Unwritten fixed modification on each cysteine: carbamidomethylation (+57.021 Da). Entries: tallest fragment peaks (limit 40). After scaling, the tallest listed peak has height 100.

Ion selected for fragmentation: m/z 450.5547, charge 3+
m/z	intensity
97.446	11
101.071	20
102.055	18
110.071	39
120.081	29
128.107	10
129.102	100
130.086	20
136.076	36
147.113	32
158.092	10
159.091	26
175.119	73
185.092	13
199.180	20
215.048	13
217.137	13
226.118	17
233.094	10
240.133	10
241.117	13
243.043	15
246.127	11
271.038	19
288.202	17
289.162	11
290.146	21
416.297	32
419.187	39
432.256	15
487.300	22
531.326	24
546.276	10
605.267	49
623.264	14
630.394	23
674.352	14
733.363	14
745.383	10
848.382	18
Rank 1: KEMIDKWEDR
Confidence: 0.99
Mods: none; Molecular formula: C58H92N16O19S; Intensity explained: 32%; Backbone bonds with an ion: 6 of 9; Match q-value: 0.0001; Taxon: Mus musculus; Residues the ladder does not order: K1-I4
Explained peaks:
97.446	11	?
101.071	20	?
102.055	18	imm(E)
110.071	39	?
120.081	29	?
128.107	10	?
129.102	100	?
130.086	20	?
136.076	36	?
147.113	32	?
158.092	10	y1-17
159.091	26	imm(W)
175.119	73	y1
185.092	13	?
199.180	20	?
215.048	13	?
217.137	13	?
226.118	17	?
233.094	10	?
240.133	10	b2-18
241.117	13	b2-17
243.043	15	?
246.127	11	?
271.038	19	?
288.202	17	?
289.162	11	?
290.146	21	y2
416.297	32	?
419.187	39	y3
432.256	15	?
487.300	22	?
531.326	24	?
546.276	10	?
605.267	49	y4
623.264	14	?
630.394	23	?
674.352	14	?
733.363	14	y5
745.383	10	?
848.382	18	y6

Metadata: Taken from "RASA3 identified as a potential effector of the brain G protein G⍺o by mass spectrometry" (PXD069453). The sample was taken from Mus musculus. Recorded for this sample: material: whole brain lysate immunoprecipitate; treatment: control IgG IP; extract: gel plug in-gel tryptic digest. Proteins were digested with trypsin. Instrument used: Q Exactive Plus. Fragmentation used: HCD.